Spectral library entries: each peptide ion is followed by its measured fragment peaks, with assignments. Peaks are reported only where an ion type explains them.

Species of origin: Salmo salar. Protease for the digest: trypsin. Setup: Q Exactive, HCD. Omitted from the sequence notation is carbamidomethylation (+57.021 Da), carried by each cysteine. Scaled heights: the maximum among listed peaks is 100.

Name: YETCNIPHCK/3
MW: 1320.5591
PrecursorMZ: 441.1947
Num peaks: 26
102.055 3 imm. E
110.072 5 imm. H
129.102 13 y_1-H2O
130.086 6 y_1-NH3
133.043 8 imm. C(cam)
136.076 100 imm. Y
147.113 11 y_1
207.124 2 internal-PH-CO
234.090 2 internal-TC-CO
235.119 21 internal-PH
262.085 13 internal-TC
265.119 22 a_2
271.130 3 y_4 2+
275.080 7 internal-CN
289.135 6 y_2-H2O
290.116 3 y_2-NH3
293.114 8 b_2
298.095 5 internal-HC
307.144 27 y_2
376.127 6 internal-TCN
394.160 3 b_3
395.148 5 internal-PHC
444.202 10 y_3
523.244 3 y_4-H2O
541.255 38 y_4
768.375 4 y_6
Assignment confidence: firm, 99%